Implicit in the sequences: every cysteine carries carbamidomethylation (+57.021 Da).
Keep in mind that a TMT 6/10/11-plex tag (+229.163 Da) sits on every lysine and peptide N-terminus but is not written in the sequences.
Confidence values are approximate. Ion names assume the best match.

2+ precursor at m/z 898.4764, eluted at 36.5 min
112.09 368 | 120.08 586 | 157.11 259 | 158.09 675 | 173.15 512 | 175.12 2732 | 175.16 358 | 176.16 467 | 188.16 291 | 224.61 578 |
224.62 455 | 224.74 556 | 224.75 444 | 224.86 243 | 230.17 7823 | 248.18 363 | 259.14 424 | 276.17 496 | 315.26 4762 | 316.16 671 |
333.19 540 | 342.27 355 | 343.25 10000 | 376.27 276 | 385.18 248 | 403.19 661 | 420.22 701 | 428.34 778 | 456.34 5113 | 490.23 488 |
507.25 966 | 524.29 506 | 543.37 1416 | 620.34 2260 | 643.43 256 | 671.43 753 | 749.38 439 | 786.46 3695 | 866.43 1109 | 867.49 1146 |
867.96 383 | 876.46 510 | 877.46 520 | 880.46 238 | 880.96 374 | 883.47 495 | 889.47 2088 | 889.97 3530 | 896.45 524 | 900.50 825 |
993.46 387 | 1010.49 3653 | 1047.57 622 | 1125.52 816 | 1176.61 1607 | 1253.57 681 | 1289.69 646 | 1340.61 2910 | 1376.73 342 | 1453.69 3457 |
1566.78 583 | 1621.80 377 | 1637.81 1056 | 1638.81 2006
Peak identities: {"y1 +R": 175.12, "y2 +T": 276.17, "y3 +G": 333.19, "y4 +S": 420.22, "y5 +S": 507.25, "y6 +L": 620.34, "y7 +E": 749.38, "y8 +F": 896.45, "y9 +N": 1010.49, "y10 +D": 1125.52, "y11 +Q": 1253.57, "y12 +S": 1340.61, "y13 +I": 1453.69, "b1 +I": 343.25, "b2 +I": 456.34, "b3 +S": 543.37, "b4 +Q": 671.43, "b5 +D": 786.46, "b6 +N": 900.50, "b7 +F": 1047.57, "b8 +E": 1176.61, "b9 +L": 1289.69, "b10 +S": 1376.73, "y1-18": 157.11, "y1-17": 158.09, "y2-17": 259.14, "y3-17": 316.16, "y4-17": 403.19, "y5-17": 490.23, "y9-17": 993.46, "b6-17": 883.47, "a1": 315.26, "a2": 428.34, "a4": 643.43, "prec-18^2+": 889.47, "prec-17^2+": 889.97, "Imm-R-17": 112.09, "Imm-F": 120.08, "whole tag": 230.17}
Top hit: IISQDNFELSSGTR [firm]
PTMs: only the fixed ones
Error: +3.8 ppm
Cleavages seen: 13 of 13
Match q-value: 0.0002
Measured neutral mass: 1794.938 Da
Residues whose order the peaks leave open: none

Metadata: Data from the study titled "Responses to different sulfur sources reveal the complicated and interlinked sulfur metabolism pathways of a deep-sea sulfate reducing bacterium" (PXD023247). Sample origin: Oceanidesulfovibrio marinus. Sample details: run type: fraction series; strain: CS1; material: cells. Peptides were produced with trypsin as the protease. Fragmentation: HCD; instrument: Q Exactive Plus.